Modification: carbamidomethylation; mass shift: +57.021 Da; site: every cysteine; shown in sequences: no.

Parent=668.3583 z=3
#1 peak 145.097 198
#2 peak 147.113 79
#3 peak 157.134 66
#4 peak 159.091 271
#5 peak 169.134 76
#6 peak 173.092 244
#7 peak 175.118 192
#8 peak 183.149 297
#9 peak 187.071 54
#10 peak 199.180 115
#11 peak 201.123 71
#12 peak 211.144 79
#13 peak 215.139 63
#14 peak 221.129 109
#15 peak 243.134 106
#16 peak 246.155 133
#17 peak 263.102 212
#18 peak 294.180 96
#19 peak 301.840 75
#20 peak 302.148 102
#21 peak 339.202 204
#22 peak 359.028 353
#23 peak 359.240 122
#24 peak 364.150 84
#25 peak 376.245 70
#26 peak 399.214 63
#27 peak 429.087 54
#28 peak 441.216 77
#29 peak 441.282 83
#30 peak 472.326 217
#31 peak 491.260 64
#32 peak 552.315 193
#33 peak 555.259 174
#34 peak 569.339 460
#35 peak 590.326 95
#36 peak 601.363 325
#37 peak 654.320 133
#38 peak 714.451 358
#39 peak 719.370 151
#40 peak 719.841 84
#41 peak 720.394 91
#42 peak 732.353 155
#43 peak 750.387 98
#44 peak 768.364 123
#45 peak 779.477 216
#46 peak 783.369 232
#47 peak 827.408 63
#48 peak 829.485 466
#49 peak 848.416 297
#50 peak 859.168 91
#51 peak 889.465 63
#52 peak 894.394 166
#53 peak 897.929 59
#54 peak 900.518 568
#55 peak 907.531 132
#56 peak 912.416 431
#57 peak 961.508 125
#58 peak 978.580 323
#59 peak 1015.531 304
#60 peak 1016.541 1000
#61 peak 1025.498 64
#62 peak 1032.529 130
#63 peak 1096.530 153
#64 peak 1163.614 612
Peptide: KVNVQPIQAIEEVNM(+15.99)FK
Match confidence: confident
Mods: oxidation on M15 | Formula: C89H147N23O27S | Theoretical neutral mass: 2002.0557 Da | Mass error: -1.3 ppm | Protein: Nascent polypeptide-associated complex subunit beta (SMACR_02877, A0A8S8ZTW5) | Position in protein: 52-68 | Species: Sordaria macrospora | Observed mass: 2002.053 Da
Peak assignments: 147.113 y1, 294.180 y2, 441.216 y3, 555.259 y4, 654.320 y5, 783.369 y6, 912.416 y7, 1025.498 y8, 1096.530 y9, 441.282 b4, 569.339 b5, 779.477 b7, 907.531 b8, 978.580 b9, 491.260 y4-CH4SO, 590.326 y5-CH4SO, 719.370 y6-CH4SO, 848.416 y7-CH4SO, 894.394 y7-H2O, 1032.529 y9-CH4SO, 211.144 b2-NH3, 552.315 b5-NH3, 339.202 internal QPI
Probably co-isolated: ATFDADLEIIAR/2 at m/z 667.85, with 173.092 b2, 175.118 y1, 246.155 y2, 359.240 y3, 472.326 y4, 601.363 y5, 714.451 y6, 900.518 y8

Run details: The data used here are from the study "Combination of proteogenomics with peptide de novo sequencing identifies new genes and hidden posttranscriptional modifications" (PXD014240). Taxon: Sordaria macrospora. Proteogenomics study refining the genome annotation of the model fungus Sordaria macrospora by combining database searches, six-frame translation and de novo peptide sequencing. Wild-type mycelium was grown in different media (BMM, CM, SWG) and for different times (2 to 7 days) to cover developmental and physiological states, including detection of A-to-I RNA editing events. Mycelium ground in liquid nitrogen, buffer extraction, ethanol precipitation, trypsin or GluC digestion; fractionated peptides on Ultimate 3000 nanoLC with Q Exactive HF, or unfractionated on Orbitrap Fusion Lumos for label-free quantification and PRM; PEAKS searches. Conditions of this sample: strain: R19027 (wild type); genotype: wild type; genome: PRJNA391581; material: mycelium; time: 7 days; medium: BMM liquid medium; method: trypsin digestion, pH 8. Protease for the digest: trypsin.